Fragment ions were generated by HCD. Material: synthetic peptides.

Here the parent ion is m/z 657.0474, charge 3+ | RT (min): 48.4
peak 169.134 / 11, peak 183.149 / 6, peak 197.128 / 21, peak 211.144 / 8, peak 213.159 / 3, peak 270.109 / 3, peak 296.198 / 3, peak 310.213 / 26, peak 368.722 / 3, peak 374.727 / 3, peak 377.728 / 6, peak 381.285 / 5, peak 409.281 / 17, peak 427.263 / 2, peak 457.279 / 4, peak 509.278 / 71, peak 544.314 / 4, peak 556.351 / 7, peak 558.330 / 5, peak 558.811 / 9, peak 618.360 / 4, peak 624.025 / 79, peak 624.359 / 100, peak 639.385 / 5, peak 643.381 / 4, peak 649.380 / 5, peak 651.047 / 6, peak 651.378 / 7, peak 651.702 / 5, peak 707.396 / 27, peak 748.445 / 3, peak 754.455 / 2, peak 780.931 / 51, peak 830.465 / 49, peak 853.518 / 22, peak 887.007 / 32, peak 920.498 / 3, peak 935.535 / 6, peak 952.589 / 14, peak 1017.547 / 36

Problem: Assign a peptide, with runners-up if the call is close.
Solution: VPIVFTPVVPGDVQARFK
Chance of being right: 0.99

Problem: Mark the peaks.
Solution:
y5: 649.380
y6: 748.445
y6(2+): 374.727
y8: 920.498
y9: 1017.547
y9(2+): 509.278
y10(2+): 558.811
y13(2+): 707.396
y14(2+): 780.931
y15(2+): 830.465
y16(2+): 887.007
y17(2+): 935.535
y17(3+): 624.025
b2: 197.128
b3: 310.213
b4: 409.281
b5: 556.351
b7: 754.455
b8: 853.518
b9: 952.589
b6-H2O: 639.385
a2: 169.134
a4: 381.285
precursor-H2O(3+): 651.047
precursor-NH3(3+): 651.378
internal PI-CO: 183.149
internal PI: 211.144
internal IV: 213.159
internal PGD: 270.109
internal PVV: 296.198
internal PIVF: 457.279
internal PIVFT: 558.330
y17(3+) isotope: 624.359